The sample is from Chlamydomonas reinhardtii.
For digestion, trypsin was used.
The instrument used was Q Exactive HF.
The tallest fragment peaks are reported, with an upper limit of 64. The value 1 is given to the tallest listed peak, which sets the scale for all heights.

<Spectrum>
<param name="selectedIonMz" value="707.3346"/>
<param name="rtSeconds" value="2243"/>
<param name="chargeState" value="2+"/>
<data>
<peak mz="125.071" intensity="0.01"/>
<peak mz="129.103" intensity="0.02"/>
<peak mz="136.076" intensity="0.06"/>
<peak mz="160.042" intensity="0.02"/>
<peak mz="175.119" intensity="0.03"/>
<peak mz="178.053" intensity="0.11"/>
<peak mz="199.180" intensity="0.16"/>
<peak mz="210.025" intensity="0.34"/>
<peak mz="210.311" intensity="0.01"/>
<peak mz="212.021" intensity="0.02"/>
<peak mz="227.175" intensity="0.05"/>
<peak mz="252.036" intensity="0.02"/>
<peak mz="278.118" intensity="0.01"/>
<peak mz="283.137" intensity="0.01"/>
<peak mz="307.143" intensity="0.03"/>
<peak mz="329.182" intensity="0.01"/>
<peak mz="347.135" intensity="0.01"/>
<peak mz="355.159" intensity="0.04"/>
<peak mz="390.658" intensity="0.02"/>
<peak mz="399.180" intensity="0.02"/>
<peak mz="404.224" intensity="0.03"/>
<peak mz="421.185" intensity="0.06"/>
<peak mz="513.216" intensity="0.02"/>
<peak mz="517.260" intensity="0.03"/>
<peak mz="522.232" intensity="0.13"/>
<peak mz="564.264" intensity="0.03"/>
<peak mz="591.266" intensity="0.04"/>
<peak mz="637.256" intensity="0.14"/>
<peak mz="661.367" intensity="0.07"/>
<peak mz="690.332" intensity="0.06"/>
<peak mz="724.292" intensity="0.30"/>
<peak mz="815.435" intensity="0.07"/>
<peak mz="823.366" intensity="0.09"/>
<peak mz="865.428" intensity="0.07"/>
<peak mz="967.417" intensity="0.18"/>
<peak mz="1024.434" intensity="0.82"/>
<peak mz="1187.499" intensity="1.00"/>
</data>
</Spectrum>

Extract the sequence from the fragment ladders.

Converting the precursor at m/z 707.3346 (2+) to neutral mass gives 1412.655 Da.

With water plus a proton (19.018) as the starting point, the y ladder from the C-terminus reads:
y2 307.143: +288.125 = a gap that could be C(+57.02) + K
y3 421.185: +114.042 = N
y4 522.232: +101.047 = T
y5 637.256: +115.024 = D
y6 724.292: +87.036 = S
y7 823.366: +99.074 = V
y9 967.417: +144.051 = a gap that could be G + S
y10 1024.434: +57.017 = G
y11 1187.499: +163.065 = Y
Gap between the last y ion and the whole peptide (MH+): 226.16 = maybe L/I + L/I

What the steps support is [226.16 Da]YG[144.051 Da]VSDTN[288.125 Da]; they leave the rest open.

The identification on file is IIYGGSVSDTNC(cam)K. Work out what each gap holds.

The gap of 226.16 is II, calculated 226.168.
The gap of 144.051 is GS, calculated 144.053.
The gap of 288.125 is C(cam)K, calculated 288.126.
Its calculated mass is 1412.661 Da, and the precursor gives 1412.655.

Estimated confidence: high
Explained peaks: y11 1187.499 | y10 1024.434 | y6 724.292 | y9 967.417 | a2 199.180 | y5 637.256 | y4 522.232 | y7 823.366 | immonium Y 136.076 | y3 421.185 | b2 227.175 | y2 307.143 | y1-H2O 129.103